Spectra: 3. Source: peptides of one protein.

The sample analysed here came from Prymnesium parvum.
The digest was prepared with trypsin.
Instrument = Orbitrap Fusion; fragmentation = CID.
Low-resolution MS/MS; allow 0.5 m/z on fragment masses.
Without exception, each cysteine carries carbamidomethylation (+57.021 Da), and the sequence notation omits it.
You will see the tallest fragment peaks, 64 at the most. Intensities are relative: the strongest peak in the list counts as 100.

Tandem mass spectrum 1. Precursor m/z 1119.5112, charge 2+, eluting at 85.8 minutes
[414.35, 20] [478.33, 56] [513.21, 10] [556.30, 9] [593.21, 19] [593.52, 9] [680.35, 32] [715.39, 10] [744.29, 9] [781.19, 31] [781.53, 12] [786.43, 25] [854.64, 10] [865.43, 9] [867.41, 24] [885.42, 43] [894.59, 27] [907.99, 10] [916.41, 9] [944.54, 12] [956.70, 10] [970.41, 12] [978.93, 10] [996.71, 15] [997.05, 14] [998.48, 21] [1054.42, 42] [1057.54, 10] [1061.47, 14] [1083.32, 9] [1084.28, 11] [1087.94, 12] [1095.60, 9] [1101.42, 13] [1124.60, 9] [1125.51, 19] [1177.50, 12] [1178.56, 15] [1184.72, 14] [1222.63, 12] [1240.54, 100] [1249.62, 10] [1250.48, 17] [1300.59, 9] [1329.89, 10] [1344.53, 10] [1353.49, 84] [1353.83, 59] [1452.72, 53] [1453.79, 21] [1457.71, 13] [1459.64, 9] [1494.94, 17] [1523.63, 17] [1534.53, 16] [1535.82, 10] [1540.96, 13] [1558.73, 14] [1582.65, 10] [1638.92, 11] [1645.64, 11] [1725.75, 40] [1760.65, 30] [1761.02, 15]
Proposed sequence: VADQVSDAVLDACLTSDPM[Oxidation]SK
Reliability: 0.99
Annotation:
y4: 478.33
y5: 593.21
y6: 680.35
y7: 781.19
y8: 894.59
y9: 1054.42
y10: 1125.51
y11: 1240.54
y12: 1353.49
y13: 1452.72
y14: 1523.63
y15: 1638.92
y16: 1725.75
b4: 414.35
b5: 513.21
b7: 715.39
b8: 786.43
b9: 885.42
b10: 998.48
b12: 1184.72
b13: 1344.53
b14: 1457.71
b15: 1558.73
b16: 1645.64
b17: 1760.65
b9-H2O: 867.41
b11-H2O: 1095.60
y13 13C: 1453.79

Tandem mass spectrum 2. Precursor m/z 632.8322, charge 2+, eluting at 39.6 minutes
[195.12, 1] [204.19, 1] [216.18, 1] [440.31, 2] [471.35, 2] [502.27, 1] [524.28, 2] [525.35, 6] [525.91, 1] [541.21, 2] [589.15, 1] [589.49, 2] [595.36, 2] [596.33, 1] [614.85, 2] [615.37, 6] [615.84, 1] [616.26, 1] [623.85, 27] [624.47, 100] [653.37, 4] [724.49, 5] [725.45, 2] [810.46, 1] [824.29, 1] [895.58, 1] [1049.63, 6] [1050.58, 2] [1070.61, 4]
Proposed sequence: QSPDIAGGVHVGK
Reliability: 0.99
Annotation:
y2: 204.19
y4: 440.31
y7: 653.37
y8: 724.49
y11: 1049.63
y11(2+): 525.35
b2: 216.18
b5-NH3: 524.28
parent-H2O(2+): 623.85
y8 13C: 725.45
y11 13C: 1050.58

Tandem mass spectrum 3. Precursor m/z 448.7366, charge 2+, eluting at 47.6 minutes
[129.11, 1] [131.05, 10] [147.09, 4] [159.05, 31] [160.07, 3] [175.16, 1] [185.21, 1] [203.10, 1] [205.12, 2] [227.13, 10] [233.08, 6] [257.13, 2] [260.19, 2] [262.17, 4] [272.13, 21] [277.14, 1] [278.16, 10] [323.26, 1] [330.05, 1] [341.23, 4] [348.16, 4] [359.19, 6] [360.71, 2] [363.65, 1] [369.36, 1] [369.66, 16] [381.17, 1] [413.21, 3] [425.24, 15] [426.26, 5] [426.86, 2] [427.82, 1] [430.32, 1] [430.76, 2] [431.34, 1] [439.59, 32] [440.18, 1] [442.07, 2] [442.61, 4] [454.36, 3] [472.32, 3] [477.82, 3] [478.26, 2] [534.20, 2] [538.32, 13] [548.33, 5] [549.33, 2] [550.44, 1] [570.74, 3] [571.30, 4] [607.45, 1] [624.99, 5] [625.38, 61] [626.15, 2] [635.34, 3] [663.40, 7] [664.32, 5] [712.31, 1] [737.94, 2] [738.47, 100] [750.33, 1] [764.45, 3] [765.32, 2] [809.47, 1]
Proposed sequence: SALSIYDK
Reliability: 0.99
Annotation:
y1: 147.09
y2: 262.17
y3: 425.24
y4: 538.32
y5: 625.38
y6: 738.47
y6(2+): 369.66
b2: 159.05
b3: 272.13
b4: 359.19
b5: 472.32
b6: 635.34
b4-H2O: 341.23
b5-H2O: 454.36
a2: 131.05
parent-H2O(2+): 439.59
y3 13C: 426.26

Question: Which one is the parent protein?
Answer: methionine adenosyltransferase (AB1Y20_005107, A0AB34J5M7).

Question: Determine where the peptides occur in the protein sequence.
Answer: VADQVSDAVLDACLTSDPMSK (30-50), QSPDIAGGVHVGK (118-130), SALSIYDK (272-279).

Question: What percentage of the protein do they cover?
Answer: 9% (42 of 473 residues).